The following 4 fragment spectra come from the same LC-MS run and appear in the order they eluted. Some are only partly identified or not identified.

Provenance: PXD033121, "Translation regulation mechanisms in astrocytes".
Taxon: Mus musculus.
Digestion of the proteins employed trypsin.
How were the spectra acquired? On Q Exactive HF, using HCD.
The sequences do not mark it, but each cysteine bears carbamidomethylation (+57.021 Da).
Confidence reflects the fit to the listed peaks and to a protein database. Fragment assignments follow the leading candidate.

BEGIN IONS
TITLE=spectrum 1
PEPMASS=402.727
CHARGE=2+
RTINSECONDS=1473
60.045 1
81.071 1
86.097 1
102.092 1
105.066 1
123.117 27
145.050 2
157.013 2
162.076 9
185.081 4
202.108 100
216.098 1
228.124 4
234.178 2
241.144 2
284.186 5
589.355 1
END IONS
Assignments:
60.045	a1
86.097	imm(L/I)
216.098	b2
589.355	y5
Proposed peptide: SQELLSK, probability 0.60

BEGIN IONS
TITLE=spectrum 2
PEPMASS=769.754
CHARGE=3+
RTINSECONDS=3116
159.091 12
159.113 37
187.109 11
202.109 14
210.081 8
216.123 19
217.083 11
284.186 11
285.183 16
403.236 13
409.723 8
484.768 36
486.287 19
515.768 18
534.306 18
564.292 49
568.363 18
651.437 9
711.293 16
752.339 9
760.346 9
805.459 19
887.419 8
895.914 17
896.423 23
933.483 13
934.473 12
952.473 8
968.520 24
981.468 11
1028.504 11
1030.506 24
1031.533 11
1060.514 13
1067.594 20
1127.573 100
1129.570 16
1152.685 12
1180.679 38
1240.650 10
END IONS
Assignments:
403.236	b8++
484.768	b9++
515.768	y9++
534.306	b10++
564.292	y10++
805.459	b8
933.483	y8
968.520	b9
1030.506	y9
1067.594	b10
1127.573	y10
1152.685	a11
1180.679	b11
1240.650	y11
Proposed peptide: GPVRAPQVYVLPPPAEEMTKK, probability 0.90

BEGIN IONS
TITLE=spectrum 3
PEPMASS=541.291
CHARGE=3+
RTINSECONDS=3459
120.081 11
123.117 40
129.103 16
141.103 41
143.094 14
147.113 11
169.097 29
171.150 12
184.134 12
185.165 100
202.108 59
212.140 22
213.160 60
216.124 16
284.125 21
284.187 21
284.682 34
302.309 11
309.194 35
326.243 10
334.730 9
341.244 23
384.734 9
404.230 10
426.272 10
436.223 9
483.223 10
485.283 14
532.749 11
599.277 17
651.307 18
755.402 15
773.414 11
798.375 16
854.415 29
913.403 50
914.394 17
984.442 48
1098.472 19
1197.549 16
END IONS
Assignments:
129.103	y1-H2O
147.113	y1
185.165	a2
213.160	b2
326.243	b3
404.230	y3
483.223	y8-H2O++
599.277	y10++
854.415	y7
1098.472	y9
1197.549	y10
Proposed peptide: VLLVVDEPHTDWAK, probability 0.99

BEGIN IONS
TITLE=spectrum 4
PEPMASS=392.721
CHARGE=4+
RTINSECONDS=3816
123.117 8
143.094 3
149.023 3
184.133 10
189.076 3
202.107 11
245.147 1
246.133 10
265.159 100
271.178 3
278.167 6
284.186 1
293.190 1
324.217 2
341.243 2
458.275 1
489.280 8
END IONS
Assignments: none
Proposed peptide: no confident match